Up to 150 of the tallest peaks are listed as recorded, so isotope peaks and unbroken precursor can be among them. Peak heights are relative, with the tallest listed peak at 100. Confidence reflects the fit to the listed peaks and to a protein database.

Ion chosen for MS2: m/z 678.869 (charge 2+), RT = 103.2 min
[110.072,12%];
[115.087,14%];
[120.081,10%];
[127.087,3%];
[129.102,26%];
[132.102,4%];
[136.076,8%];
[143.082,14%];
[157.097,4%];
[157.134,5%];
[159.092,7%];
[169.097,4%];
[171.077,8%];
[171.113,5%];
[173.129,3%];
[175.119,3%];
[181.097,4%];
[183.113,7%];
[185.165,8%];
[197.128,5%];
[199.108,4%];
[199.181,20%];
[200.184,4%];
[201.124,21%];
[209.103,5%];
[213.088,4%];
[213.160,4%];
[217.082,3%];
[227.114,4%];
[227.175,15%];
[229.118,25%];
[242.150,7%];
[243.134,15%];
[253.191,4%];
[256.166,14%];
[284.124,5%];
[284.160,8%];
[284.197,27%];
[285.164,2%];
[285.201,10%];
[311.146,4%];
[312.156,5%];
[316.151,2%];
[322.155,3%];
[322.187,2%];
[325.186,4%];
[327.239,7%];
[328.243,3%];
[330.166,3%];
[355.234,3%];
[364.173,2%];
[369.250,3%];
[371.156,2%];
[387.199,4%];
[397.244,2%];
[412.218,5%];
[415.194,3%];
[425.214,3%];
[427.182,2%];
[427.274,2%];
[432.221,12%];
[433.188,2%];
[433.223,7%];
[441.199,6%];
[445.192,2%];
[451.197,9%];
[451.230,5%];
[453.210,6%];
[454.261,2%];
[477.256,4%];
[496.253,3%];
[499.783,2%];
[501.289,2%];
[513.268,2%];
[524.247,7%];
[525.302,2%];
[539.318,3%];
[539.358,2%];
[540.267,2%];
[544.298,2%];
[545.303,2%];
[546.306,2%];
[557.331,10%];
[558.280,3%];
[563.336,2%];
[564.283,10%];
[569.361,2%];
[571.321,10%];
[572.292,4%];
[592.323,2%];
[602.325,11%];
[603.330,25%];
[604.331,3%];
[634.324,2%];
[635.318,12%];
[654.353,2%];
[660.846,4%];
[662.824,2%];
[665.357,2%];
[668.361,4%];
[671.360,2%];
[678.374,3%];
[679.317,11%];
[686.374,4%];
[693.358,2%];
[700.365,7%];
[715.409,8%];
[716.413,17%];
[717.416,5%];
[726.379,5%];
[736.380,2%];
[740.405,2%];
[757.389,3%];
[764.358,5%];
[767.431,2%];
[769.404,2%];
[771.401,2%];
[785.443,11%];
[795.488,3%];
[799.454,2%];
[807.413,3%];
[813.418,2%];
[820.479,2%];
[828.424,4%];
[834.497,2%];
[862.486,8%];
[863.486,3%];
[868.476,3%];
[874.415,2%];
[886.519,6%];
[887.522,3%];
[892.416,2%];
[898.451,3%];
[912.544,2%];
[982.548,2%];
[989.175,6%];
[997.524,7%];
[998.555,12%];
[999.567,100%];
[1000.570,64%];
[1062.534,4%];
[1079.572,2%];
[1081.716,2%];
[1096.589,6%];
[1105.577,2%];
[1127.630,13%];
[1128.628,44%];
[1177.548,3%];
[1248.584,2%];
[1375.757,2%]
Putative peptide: VESEIKVPDVEL (99%)
PTMs: none
Bond coverage: 9 of 11
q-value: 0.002
Protein's organism: Homo sapiens
Stretches of unproven order: V1-E2, P8-D9
Matched peaks: y(1) = 132.10, a(2) = 201.12, b(2) = 229.12, y(2)-H2O = 243.13, b(3) = 316.15, b(4)-H2O = 427.18, b(4) = 445.19, b(5)-H2O = 540.27, b(5) = 558.28, y(5) = 572.29, b(6)-H2O = 668.36, y(6) = 671.36, b(6) = 686.37, b(7)-H2O = 767.43, b(7) = 785.44, y(7) = 799.45, y(8) = 912.54, b(9) = 997.52, b(10)-NH3 = 1079.57, b(10) = 1096.59, y(10) = 1128.63

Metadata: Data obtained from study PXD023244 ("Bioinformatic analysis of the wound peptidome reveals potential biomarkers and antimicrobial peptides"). The sample comes from Homo sapiens. The study characterizes the low molecular weight peptidome of human wound fluids (sterile acute drainage fluid after mastectomy, and dressing fluid from non-infected and infected facial skin graft wounds) to find biomarkers and antimicrobial peptides. Conditions of this sample: material: wound fluid; method: Q Exactive HF-X, label free, data-dependent acquisition. Which protease was used? None; the peptides were measured undigested.